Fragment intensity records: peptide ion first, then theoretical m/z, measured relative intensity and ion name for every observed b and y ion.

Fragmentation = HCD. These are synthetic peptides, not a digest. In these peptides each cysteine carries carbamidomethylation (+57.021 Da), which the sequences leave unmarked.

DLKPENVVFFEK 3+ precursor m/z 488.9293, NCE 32
570.2922 | 100 <y(4)>
669.3607 | 55 <y(5)>
697.3515 | 54 <b(6)>
423.2238 | 46 <y(3)>
276.1554 | 33 <y(2)>
796.4199 | 28 <b(7)>
147.1128 | 27 <y(1)>
583.3086 | 15 <b(5)>
229.1183 | 12 <b(2)>
618.8348 | 10 <y(10) 2+>
768.4291 | 8 <y(6)>
349.1794 | 5 <b(6) 2+>
285.6497 | 5 <y(4) 2+>
357.2133 | 4 <b(3)>
384.7182 | 4 <y(6) 2+>
1108.5674 | 3 <y(9)>
554.7873 | 3 <y(9) 2+>
335.1840 | 3 <y(5) 2+>
882.4720 | 2 <y(7)>
506.2609 | 2 <y(8) 2+>
1011.5146 | 2 <y(8)>
895.4883 | 1 <b(8)>
398.7136 | 1 <b(7) 2+>
292.1579 | 1 <b(5) 2+>
675.3768 | 1 <y(11) 2+>

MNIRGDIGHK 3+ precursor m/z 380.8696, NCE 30
505.2805 | 100 <y(9) 2+>
448.2591 | 33 <y(8) 2+>
147.1128 | 30 <y(1)>
454.2773 | 26 <y(4)>
341.1932 | 18 <y(3)>
284.1717 | 15 <y(2)>
391.7170 | 10 <y(7) 2+>
246.0907 | 9 <b(2)>
687.3243 | 8 <b(6)>
857.4298 | 7 <b(8)>
626.3256 | 7 <y(6)>
227.6423 | 2 <y(4) 2+>
171.1002 | 1 <y(3) 2+>

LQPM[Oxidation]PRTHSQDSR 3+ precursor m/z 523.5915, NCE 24
664.3122 | 100 <y(11) 2+>
242.1499 | 19 <b(2)>
262.1510 | 6 <y(2)>
654.3117 | 2 <b(11) 2+>
542.2681 | 2 <y(9) 2+>
728.3415 | 1 <y(12) 2+>
615.7858 | 1 <y(10) 2+>

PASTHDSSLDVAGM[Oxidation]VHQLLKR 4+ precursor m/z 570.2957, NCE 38
175.1190 | 100 <y(1)>
794.4995 | 100 <y(6)>
584.8346 | 84 <y(10) 2+>
657.4406 | 81 <y(5)>
305.1350 | 61 <b(6) 2+>
549.3160 | 56 <y(9) 2+>
506.2225 | 55 <b(10) 2+>
529.3820 | 51 <y(4)>
397.7534 | 50 <y(6) 2+>
348.6510 | 45 <b(7) 2+>
169.0972 | 43 <b(2)>
691.8823 | 43 <y(12) 2+>
634.3688 | 37 <y(11) 2+>
1011.4378 | 36 <b(10)>
893.5679 | 32 <y(7)>
416.2980 | 31 <y(3)>
247.6215 | 28 <b(5) 2+>
392.1670 | 26 <b(8) 2+>
783.3268 | 26 <b(8)>
303.2139 | 23 <y(2)>
609.2627 | 19 <b(6)>
494.2358 | 18 <b(5)>
447.2876 | 14 <y(7) 2+>
256.1292 | 13 <b(3)>
892.9698 | 13 <y(16) 2+>
641.3353 | 13 <y(17) 3+>
835.4564 | 12 <y(15) 2+>
696.2947 | 12 <b(7)>
1168.6619 | 11 <y(10)>
748.4243 | 10 <y(13) 2+>
520.8053 | 9 <y(8) 2+>
357.1768 | 8 <b(4)>

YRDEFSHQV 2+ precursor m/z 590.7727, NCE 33
798.3417 | 100 <b(6)>
935.4006 | 89 <b(7)>
532.2332 | 73 <b(8) 2+>
468.2039 | 45 <b(7) 2+>
711.3097 | 24 <b(5)>
564.2413 | 21 <b(4)>
246.1448 | 18 <y(2)>
435.1987 | 12 <b(3)>
383.2037 | 10 <y(3)>
861.3737 | 7 <y(7)>
320.1717 | 7 <b(2)>
470.2358 | 3 <y(4)>
118.0863 | 2 <y(1)>
399.6745 | 2 <b(6) 2+>
509.2411 | 1 <y(8) 2+>
617.3042 | 1 <y(5)>
746.3468 | 1 <y(6)>
1063.4592 | 1 <b(8)>